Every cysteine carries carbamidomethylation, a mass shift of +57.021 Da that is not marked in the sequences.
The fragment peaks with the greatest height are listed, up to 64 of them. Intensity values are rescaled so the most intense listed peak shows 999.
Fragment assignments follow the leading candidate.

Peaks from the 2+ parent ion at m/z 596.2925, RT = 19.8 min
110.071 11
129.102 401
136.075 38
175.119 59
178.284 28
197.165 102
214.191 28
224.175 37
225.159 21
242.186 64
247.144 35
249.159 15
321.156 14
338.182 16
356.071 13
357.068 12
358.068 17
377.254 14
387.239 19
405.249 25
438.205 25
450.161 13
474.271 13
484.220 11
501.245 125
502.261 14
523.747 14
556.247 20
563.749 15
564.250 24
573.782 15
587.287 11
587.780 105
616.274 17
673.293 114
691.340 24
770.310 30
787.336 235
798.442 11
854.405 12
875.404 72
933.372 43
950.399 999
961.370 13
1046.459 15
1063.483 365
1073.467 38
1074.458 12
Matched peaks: y(7) 950.399 | y(8) 1063.483 | y(6) 787.336 | y(3) 501.245 | y(5) 673.293 | precursor-NH3^2 587.780 | b(2) 242.186 | y(1) 175.119 | y(7)-NH3 933.372 | immonium Y 136.075 | b(2)-H2O 224.175 | y(6)-NH3 770.310 | a(2) 214.191 | b(3) 405.249 | b(6) 691.340 | b(2)-NH3 225.159 | b(3)-H2O 387.239 | y(4) 616.274 | y(2) 338.182 | y(8)-NH3 1046.459 | a(3) 377.254 | y(2)-NH3 321.156 | b(4)-NH3 502.261 | YNGD internal 450.161 | b(7) 854.405 | precursor-H2O^2 587.287 | y(3)-NH3 484.220
Likeliest peptide: KIYNGDYYR
Est. probability: 0.99
Mods: none
Elemental formula: C55H78N14O16
Monoisotopic mass: 1190.5720 Da
Mass error: -1.3 ppm
Intensity explained: 73%
Bond coverage: 8 of 8
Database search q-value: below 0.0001
Protein match: Tyrosine-protein kinase receptor UFO (AXL, P30530)
Location: 696-704
Measured neutral mass: 1190.570 Da
Stretches of unproven order: none

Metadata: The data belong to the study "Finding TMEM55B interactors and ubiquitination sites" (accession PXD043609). The sample was obtained from Homo sapiens. Sample conditions: strain: U2OS; material: cells; genotype: overexpression of TMEM55B-GFP; extract: GFP immunoprecipitation, gel bands. Protein cleavage by trypsin. Peptides were fragmented with HCD and the spectra were recorded on Orbitrap Fusion Lumos.